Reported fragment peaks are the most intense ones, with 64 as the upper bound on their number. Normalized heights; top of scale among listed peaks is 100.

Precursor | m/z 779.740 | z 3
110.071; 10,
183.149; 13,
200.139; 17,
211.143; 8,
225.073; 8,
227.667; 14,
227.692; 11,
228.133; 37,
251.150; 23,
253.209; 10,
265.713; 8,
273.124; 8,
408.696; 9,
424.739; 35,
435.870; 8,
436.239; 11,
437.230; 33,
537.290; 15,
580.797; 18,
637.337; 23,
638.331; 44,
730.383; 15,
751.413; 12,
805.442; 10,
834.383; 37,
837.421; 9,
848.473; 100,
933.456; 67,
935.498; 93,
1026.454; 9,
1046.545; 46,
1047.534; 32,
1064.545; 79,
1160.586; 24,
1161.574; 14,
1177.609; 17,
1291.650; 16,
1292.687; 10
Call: LHWPENGVLNLESPITTSTTK [confident, 99%]
PTMs: none
Molecular formula: C104H165N27O34
Share of listed intensity explained: 86%
Protein's organism: Homo sapiens
Order not fixed by the main ion series: L1-H2, P4-G7, S18-K21
Fragment matches:
110.071 H immonium
183.149 internal PI-CO
200.139 internal LN-CO
211.143 internal PI
228.133 internal LN
251.150 b(2)
408.696 b(7)-H2O++
424.739 y(8)++
436.239 y(4)
437.230 b(3)
537.290 y(5)
580.797 b(10)++
637.337 b(11)++
638.331 y(6)
751.413 y(7)
834.383 b(7)
848.473 y(8)
933.456 b(8)
935.498 y(9)
1046.545 b(9)
1047.534 y(10)-NH3
1064.545 y(10)
1160.586 b(10)
1177.609 y(11)
1291.650 y(12)

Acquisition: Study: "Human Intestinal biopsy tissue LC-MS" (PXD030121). This one is from Homo sapiens. The sample: material: colon biopsy tissue; clinical group: severe ulcerative colitis; treatment: none (no infliximab history). Protein cleavage by trypsin. Mass spectrometer: Orbitrap Exploris 480. Fragmentation method: HCD.